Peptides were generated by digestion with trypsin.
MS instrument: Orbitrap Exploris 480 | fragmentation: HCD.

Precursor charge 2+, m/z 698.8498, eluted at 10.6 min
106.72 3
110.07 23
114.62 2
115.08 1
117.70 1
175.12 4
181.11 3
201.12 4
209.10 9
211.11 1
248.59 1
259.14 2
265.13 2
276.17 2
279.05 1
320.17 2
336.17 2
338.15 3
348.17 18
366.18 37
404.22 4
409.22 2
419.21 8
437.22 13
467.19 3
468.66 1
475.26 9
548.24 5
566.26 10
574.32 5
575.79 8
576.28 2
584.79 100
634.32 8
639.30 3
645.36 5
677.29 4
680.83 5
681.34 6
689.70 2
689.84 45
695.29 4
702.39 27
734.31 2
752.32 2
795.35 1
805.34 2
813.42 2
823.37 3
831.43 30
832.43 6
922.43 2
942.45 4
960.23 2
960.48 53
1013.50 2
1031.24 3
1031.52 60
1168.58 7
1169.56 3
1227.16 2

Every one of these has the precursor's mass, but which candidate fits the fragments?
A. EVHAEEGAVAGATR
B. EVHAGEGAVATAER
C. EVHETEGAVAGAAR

A, EVHAEEGAVAGATR. Ion matches (b and y): 20 for A, 8 for B and 7 for C.

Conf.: firm
Assigned peaks: 110.07 (H immonium) | 175.12 (y1) | 181.11 (int HA-CO) | 201.12 (a2) | 209.10 (int HA) | 211.11 (b2-H2O) | 259.14 (y2-NH3) | 276.17 (y2) | 338.15 (int HAE) | 348.17 (b3-H2O) | 366.18 (b3) | 404.22 (y4) | 409.22 (a4) | 419.21 (b4-H2O) | 437.22 (b4) | 467.19 (int HAEE) | 475.26 (y5) | 548.24 (b5-H2O) | 566.26 (b5) | 574.32 (y6) | 575.79 (y12-H2O++) | 576.28 (y12-NH3++) | 584.79 (y12++) | 634.32 (y13++) | 645.36 (y7) | 677.29 (b6-H2O) | 689.84 (p-H2O++) | 695.29 (b6) | 702.39 (y8) | 734.31 (b7-H2O) | 752.32 (b7) | 805.34 (b8-H2O) | 813.42 (y9-H2O) | 823.37 (b8) | 831.43 (y9) | 922.43 (b9) | 942.45 (y10-H2O) | 960.48 (y10) | 1013.50 (y11-H2O) | 1031.52 (y11) | 1168.58 (y12)